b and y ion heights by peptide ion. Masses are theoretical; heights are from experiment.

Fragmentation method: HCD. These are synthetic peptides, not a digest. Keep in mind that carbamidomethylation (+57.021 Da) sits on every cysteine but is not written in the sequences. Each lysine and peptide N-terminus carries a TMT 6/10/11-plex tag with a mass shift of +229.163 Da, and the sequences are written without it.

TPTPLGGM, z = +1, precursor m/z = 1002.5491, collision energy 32
150.06	1	y1
264.10	4	y3
331.22	81	b1
377.19	4	y4
474.24	100	y5
529.32	78	b3
575.29	10	y6
672.34	46	y7
739.46	25	b5
796.48	19	b6
853.50	12	b7

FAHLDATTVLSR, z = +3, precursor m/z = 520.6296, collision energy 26
175.12	3	y1
262.15	3	y2
293.17	64	b3++
349.71	28	b4++
375.24	14	y3
407.23	100	b5++
442.75	52	b6++
448.28	15	b2
474.30	18	y4
488.28	4	y9++
493.27	18	b7++
543.79	8	b8++
556.81	3	y10++
575.35	32	y5
585.33	51	b3
593.33	3	b9++
649.87	1	b10++
676.40	30	y6
698.42	1	b4
747.44	30	y7
862.46	44	y8
975.55	7	y9

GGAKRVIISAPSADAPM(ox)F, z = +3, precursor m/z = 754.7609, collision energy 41
166.09	9	y1
287.19	4	b1
313.12	38	y2
344.21	8	b2
410.17	53	y3
464.81	14	b5++
514.34	7	b6++
570.88	21	b7++
627.43	15	b8++
670.94	38	b9++
706.46	20	b10++
772.51	3	b4
798.50	18	b12++
834.02	9	b13++
891.54	100	b14++
927.05	5	b15++

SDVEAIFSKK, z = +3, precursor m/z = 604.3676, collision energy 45
317.20	15	b1
367.27	1	y2++
376.28	39	y1
410.79	5	y3++
432.23	100	b2
484.32	9	y4++
531.30	28	b3
540.86	3	y5++
640.90	2	y7++
660.34	75	b4
690.44	4	y8++
718.41	2	b9++
731.38	73	b5
733.53	6	y2
820.57	13	y3
844.46	29	b6
967.63	16	y4
991.53	11	b7
1078.56	4	b8
1151.76	4	y6
1280.80	4	y7

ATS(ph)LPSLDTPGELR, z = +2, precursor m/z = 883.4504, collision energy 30
175.12	23	y1
288.20	33	y2
301.21	38	b1
402.26	26	b2
474.27	3	y4
569.25	3	b3
571.32	16	y5
672.37	100	y6
682.34	4	b4
787.39	6	y7
987.51	3	y9
1084.56	41	y10
1094.53	15	b8
1197.65	12	y11

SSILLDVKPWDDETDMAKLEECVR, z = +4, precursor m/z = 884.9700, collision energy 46
175.12	47	y1
274.19	8	y2
317.20	29	b1
404.23	73	b2
434.22	23	y3
517.32	86	b3
563.26	25	y4
581.83	2	y7++
617.34	5	y8++
630.40	70	b4
657.92	25	b8++
682.86	18	y9++
692.30	11	y5
706.45	1	b9++
743.49	21	b5
790.90	3	y11++
799.49	2	b10++
805.39	16	y6
855.42	5	y12++
857.00	3	b11++
858.51	100	b6
912.94	3	y13++
914.52	4	b12++
957.58	12	b7
979.04	1	b13++
1087.08	3	b15++
1112.02	3	y16++
1162.65	3	y7
1233.68	4	y8
1364.72	9	y9
1366.74	1	b18++
1479.75	3	y10
1580.80	2	y11
1824.87	1	y13